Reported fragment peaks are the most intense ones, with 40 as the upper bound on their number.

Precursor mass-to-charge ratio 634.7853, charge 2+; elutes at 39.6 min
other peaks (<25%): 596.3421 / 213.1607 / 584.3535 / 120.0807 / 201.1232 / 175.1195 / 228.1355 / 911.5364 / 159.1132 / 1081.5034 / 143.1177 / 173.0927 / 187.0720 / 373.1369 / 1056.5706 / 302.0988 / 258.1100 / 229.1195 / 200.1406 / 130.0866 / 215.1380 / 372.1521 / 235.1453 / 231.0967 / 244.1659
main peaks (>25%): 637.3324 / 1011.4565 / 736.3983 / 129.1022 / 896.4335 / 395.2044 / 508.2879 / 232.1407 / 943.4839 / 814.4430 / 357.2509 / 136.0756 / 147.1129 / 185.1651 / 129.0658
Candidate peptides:
1. AGEDC[+57.0215]VELYGR (0.99)
Formula: C52H81N15O20S
Theoretical neutral mass: 1267.5503 Da
Precursor mass error: +4.5 ppm
Bond coverage: 9 of 10
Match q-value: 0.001
Order not fixed by the main ion series: A1-G2
Peak identities:
mz,ion
129.0658,b2
136.0756,imm(Y)
175.1195,y1
187.0720,internal GE
201.1232,internal VE-CO
229.1195,internal VE
232.1407,y2
258.1100,b3
302.0988,internal GED
373.1369,b4
395.2044,y3
508.2879,y4
637.3324,y5
736.3983,y6
896.4335,y7
1011.4565,y8

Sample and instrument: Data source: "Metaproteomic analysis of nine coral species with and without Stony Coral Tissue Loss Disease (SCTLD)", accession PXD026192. Recorded for this sample: organism: Diploria labyrinthiformis; material: coral nubbin (tissue with skeleton). Cleaved with trypsin. The spectra were recorded on Orbitrap Fusion Lumos.